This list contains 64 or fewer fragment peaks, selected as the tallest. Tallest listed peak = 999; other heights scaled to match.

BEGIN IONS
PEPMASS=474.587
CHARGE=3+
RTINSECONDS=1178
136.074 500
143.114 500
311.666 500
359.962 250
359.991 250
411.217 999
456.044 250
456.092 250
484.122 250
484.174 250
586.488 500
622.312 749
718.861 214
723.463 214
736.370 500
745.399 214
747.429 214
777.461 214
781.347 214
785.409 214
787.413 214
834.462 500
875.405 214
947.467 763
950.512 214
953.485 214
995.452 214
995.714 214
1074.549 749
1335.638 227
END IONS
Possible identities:
  IVTIMQNPTNYK 90%
Mods: none; Elemental formula: C63H104N16O19S; Calculated mass: 1420.7384 Da; Bonds covered: 3 of 11; Order taken from the database: I1-I4, M5-Q6, P8-K12
Interpreted peaks: 622.312 = y5 | 311.666 = y5²⁺ | 736.370 = y6 | 995.452 = y8 | 136.074 = Y immonium

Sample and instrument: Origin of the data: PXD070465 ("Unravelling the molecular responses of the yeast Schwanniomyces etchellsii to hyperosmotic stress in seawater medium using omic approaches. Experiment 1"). Sample details: organism: Schwanniomyces etchellsii; strain: CECT 11406; material: yeast cells. The proteins had been digested by trypsin. The instrument in this experiment was TripleTOF 6600+.